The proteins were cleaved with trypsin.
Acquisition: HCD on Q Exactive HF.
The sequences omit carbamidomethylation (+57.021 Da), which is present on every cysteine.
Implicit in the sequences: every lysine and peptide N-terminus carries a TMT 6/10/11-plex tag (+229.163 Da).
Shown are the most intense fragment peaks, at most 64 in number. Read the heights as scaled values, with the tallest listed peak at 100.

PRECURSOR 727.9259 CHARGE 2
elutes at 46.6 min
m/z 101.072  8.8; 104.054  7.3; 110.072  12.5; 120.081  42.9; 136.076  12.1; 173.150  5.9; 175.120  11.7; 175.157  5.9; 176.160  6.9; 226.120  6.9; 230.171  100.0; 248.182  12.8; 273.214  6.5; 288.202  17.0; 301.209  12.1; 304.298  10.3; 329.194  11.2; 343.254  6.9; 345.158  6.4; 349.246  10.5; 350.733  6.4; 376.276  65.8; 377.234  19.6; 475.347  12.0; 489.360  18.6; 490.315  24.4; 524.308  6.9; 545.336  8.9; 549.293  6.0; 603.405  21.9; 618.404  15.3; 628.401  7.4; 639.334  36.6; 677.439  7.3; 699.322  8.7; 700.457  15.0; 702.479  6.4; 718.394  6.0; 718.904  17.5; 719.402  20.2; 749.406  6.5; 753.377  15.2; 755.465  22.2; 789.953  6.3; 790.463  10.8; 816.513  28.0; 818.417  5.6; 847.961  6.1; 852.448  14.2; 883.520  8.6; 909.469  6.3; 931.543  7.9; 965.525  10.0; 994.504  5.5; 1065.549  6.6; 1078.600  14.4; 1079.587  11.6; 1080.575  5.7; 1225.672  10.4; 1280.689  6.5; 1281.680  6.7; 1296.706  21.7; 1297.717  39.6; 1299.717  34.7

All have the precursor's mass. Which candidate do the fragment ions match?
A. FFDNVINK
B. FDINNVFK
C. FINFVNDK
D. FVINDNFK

FFDNVINK, candidate A.

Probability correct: 99%
Peak annotations:
m/z 120.08: F immonium
m/z 230.17: intact tag
m/z 349.25: a1
m/z 376.28: y1
m/z 377.23: b1
m/z 490.32: y2
m/z 524.31: b2
m/z 603.41: y3
m/z 639.33: b3
m/z 702.48: y4
m/z 719.40: p-17^2
m/z 753.38: b4
m/z 816.51: y5
m/z 852.45: b5
m/z 931.54: y6
m/z 965.53: b6
m/z 1078.60: y7
m/z 1079.59: b7